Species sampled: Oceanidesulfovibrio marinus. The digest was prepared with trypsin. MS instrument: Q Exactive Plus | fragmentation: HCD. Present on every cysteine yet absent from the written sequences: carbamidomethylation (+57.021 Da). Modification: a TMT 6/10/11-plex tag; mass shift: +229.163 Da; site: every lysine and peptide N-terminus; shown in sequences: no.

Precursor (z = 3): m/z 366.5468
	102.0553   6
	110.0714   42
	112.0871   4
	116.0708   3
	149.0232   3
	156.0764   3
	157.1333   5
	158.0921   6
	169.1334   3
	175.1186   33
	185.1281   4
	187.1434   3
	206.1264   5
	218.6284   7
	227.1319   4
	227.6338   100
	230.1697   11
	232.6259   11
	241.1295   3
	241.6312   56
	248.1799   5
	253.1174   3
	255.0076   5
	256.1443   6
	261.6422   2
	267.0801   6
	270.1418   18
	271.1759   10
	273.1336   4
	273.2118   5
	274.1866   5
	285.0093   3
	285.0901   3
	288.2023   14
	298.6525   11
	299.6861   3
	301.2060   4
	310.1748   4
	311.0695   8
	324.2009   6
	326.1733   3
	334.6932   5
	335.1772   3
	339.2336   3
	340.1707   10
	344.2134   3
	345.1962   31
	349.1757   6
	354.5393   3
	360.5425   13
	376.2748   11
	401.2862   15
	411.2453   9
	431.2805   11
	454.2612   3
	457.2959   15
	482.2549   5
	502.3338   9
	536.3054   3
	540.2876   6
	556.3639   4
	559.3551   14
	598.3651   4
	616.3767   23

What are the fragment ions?
immonium H (110.07) | immonium R-NH3 (112.09) | y(1)-NH3 (158.09) | y(1) (175.12) | intact tag (230.17) | b(2)-H2O 2+ (232.63) | b(2) 2+ (241.63) | b(3) 2+ (270.14) | y(2)-NH3 (271.18) | y(2) (288.20) | b(4) 2+ (298.65) | y(6)-H2O 2+ (299.69) | b(5)-H2O 2+ (340.17) | b(1) (345.20) | b(5) 2+ (349.18) | precursor-H2O 3+ (360.54) | y(3) (401.29) | a(2) (454.26) | b(2) (482.25) | y(4) (502.33) | y(5) (559.36) | y(6)-H2O (598.37) | y(6) (616.38)

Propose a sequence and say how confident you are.
1) DHGGTLLR - firm, 99%
Probable second peptide in the scan: AVGVEHVR (3+), giving y(2) (274.19) | y(3) (411.25) | b(3) (457.30) | y(4) (540.29) | b(4) (556.36)